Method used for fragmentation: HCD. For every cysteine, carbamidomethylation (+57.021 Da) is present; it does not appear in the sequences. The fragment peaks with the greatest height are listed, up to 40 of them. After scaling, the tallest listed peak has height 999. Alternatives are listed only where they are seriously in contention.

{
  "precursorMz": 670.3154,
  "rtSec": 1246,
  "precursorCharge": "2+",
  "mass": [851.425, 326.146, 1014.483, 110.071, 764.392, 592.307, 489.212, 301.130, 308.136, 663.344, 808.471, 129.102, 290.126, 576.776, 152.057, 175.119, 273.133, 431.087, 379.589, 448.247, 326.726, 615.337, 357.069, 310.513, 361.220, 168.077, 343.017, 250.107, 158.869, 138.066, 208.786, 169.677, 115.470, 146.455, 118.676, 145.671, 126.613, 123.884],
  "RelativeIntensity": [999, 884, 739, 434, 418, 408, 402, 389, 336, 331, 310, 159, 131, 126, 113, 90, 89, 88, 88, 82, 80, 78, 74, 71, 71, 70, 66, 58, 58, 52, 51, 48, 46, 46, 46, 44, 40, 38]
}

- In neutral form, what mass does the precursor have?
  The expression (m/z − 1.00728) × 2 evaluates to 1338.616 Da.

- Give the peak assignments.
  175.119: y1
361.220: y3
592.307: y6
663.344: y7
764.392: y8
851.425: y9
1014.483: y10
326.146: b3
489.212: b4
308.136: b3-H2O
273.133: internal HY-CO
301.130: internal HY
110.071: H immonium

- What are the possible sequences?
  TSHYSTAGSSSVR
Reliability: 0.99
Next best: n/a